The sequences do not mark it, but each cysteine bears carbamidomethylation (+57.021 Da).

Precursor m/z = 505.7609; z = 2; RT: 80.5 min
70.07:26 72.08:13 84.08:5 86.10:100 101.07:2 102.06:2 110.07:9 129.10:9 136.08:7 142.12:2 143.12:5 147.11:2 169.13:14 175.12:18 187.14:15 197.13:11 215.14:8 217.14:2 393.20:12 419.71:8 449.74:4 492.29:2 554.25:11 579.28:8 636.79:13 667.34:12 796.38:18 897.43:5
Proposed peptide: LTELSYER
Probability correct: 0.99
PTMs: none
Molecular formula: C44H71N11O16
Mass error: -0.8 ppm
Backbone bonds with an ion: 5 of 7
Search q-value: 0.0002
Protein: Carbohydrate-selective porin (oprB-III, Q88GZ5)
Taxon: Pseudomonas putida
Order not shown by the fragments: S5-E7
What each peak is: 86.10 imm. L/I; 102.06 imm. E; 136.08 imm. Y; 175.12 y1; 187.14 a2; 197.13 b2-H2O; 215.14 b2; 554.25 y4; 667.34 y5; 796.38 y6; 897.43 y7

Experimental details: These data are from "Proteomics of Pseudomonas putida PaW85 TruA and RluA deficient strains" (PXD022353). Biological source: Pseudomonas putida KT2440. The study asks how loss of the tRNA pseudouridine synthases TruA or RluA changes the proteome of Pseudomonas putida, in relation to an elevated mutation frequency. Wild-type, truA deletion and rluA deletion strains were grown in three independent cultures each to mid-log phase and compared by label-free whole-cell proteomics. Recorded for this sample: strain: PaW85 (KT2440 isogenic); material: whole cells; genotype: wild type; medium: M9 glucose + casamino acids; time: mid-log phase. The enzyme used for digestion was trypsin. Tandem mass spectra were obtained on LTQ Orbitrap XL.